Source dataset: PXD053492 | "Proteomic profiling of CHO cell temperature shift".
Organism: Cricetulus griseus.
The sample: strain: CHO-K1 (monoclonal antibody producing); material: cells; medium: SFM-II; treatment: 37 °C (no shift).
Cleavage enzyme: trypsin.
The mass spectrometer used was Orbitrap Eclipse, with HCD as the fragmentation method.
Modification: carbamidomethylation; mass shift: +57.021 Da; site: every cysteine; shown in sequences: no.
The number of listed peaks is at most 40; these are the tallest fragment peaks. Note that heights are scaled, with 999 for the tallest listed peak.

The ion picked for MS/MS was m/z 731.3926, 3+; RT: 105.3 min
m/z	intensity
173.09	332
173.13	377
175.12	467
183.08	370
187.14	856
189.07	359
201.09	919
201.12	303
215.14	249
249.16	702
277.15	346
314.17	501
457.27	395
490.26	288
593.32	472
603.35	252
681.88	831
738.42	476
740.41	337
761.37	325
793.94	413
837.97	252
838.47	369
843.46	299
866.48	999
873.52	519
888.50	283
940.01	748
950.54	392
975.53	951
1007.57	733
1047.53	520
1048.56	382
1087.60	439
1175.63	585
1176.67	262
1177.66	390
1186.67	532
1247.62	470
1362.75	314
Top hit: EALFGAQLGQGLGPIHLSEVR
Estimated confidence: 90%
Competing matches: none found
Modifications: none; Theoretical neutral mass: 2191.1750 Da; Matched intensity: 55%; Bonds covered: 13 of 20; From protein: Lysyl oxidase homolog 4 (Loxl4, A0A9J7FPG9); Position in protein: 361-381; Measured neutral mass: 2191.156 Da
Explained peaks: y17(2+) 866.48 | b2 201.09 | y13(2+) 681.88 | y18(2+) 940.01 | y9 1007.57 | b3 314.17 | y14(2+) 738.42 | y1 175.12 | y15-17(2+) 793.94 | y8 950.54 | y11 1177.66 | int LS-28 173.13 | b2-18 183.08 | y16(2+)+i 838.47 | y6 740.41 | a2 173.09 | y13 1362.75 | int LS 201.12 | b17-17(2+) 843.46 | y4 490.26 | y5 603.35 | y16(2+) 837.97